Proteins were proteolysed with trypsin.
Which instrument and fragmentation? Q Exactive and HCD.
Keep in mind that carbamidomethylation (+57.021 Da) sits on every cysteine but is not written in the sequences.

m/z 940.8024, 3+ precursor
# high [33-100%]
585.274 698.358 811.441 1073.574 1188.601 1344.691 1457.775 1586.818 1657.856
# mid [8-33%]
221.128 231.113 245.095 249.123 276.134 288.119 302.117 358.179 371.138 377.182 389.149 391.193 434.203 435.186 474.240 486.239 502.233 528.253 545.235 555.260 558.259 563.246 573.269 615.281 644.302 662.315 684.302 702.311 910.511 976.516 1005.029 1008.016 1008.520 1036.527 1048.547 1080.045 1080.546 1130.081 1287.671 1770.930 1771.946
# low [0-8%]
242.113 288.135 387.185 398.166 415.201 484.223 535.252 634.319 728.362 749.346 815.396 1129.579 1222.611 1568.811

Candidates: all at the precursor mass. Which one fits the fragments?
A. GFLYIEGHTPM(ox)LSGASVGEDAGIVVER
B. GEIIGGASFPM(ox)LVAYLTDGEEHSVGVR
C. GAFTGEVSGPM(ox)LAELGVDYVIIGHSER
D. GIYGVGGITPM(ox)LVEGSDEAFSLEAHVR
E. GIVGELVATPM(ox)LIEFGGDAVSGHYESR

GAFTGEVSGPM(ox)LAELGVDYVIIGHSER, option C.

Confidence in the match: high
Peak annotations: 391.193: y3 | 528.253: y4 | 585.274: y5 | 698.358: y6 | 811.441: y7 | 910.511: y8 | 1073.574: y9 | 1188.601: y10 | 1287.671: y11 | 1344.691: y12 | 1457.775: y13 | 1586.818: y14 | 1657.856: y15 | 1770.930: y16 | 1008.016: y18++ | 1036.527: y19++ | 1080.045: y20++ | 1129.579: y21++ | 1222.611: y23++ | 276.134: b3 | 377.182: b4 | 434.203: b5 | 563.246: b6 | 662.315: b7 | 749.346: b8 | 1568.811: y14-H2O | 545.235: b6-H2O | 644.302: b7-H2O | 535.252: a6 | 634.319: a7 | 221.128: internal FT-CO | 231.113: internal FT-H2O | 242.113: internal SGP | 245.095: internal PM(ox) | 249.123: internal FT | 288.119: internal TGE | 302.117: internal GPM(ox) | 358.179: internal PM(ox)L | 387.185: internal TGEV | 389.149: internal SGPM(ox) | 415.201: internal GPM(ox)L | 435.186: internal FTGE | 558.259: internal PM(ox)LAE | 1008.520: y18++ isotope | 1080.546: y20++ isotope | 1130.081: y21++ isotope | 1771.946: y16 isotope